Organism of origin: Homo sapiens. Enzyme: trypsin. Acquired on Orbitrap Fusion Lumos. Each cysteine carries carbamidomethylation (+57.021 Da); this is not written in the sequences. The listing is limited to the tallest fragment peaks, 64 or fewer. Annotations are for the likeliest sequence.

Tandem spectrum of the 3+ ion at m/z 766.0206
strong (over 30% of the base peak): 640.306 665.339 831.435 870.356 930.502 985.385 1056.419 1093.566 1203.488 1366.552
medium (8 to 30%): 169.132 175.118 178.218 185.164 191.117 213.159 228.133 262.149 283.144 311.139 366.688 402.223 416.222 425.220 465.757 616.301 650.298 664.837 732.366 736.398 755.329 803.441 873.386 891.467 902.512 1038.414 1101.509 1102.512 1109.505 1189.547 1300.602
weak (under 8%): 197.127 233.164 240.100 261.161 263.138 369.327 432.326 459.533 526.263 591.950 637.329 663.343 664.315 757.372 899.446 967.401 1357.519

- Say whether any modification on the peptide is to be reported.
  No, nothing to report.

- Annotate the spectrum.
  - y1, 175.12
- y2, 262.15
- int. VY, 263.14
- int. YF-CO, 283.14
- int. YF, 311.14
- y4, 526.26
- y5, 640.31
- b8, 732.37
- y6, 755.33
- a9, 803.44
- b9, 831.44
- y7, 870.36
- a10, 902.51
- b10, 930.50
- y8, 985.39
- y9-H2O, 1038.41
- y9, 1056.42
- b11, 1093.57
- y10, 1203.49
- y11, 1366.55

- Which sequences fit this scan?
  PPPPGTQGVVYFADDDNTYSR - 99%